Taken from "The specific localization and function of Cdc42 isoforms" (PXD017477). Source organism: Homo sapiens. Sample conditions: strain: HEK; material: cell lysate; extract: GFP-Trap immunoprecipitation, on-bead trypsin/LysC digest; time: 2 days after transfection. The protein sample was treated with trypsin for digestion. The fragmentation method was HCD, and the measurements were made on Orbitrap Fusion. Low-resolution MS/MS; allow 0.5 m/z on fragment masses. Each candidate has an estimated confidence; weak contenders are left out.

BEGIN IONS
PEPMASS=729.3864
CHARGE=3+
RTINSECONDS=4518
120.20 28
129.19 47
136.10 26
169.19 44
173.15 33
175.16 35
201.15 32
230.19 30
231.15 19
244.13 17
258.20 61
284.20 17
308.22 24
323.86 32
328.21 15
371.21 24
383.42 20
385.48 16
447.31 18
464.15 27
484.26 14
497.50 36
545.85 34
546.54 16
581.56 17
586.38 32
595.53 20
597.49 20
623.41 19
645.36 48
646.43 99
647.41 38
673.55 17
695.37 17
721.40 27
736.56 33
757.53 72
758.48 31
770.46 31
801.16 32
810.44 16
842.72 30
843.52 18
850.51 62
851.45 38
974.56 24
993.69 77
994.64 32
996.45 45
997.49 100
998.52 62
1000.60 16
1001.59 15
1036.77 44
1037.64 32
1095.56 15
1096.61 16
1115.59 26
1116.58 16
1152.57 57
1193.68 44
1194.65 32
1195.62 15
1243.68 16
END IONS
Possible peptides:
- AWLKEHVEPVFGFPQFVR (good)
Mods: none
Precursor mass error: -4.5 ppm
Explained intensity: 48%
Organism: Homo sapiens
Observed mass: 2185.137 Da
Residues whose order the peaks leave open: A1-W2, K4-H6, V7-E8, G12-F13, P14-V17
Peak assignments: 997.49 (y_8), 646.43 (y_5), 993.69 (b_8), 850.51 (y_7), 998.52 (y_8 13C), 258.20 (b_2), 1193.68 (y_10), 851.45 (y_7 13C), 647.41 (y_5 13C), 497.50 (b_8^2), 175.16 (y_1), 545.85 (b_9^2), 994.64 (b_8 13C), 1194.65 (y_10 13C), 586.38 (b_10-H2O^2), 323.86 (y_5^2), 230.19 (a_2), 120.20 (imm. F), 371.21 (b_3), 383.42 (b_6^2), 595.53 (b_10^2), 597.49 (y_10^2), 810.44 (b_14-H2O^2), 1096.61 (y_9)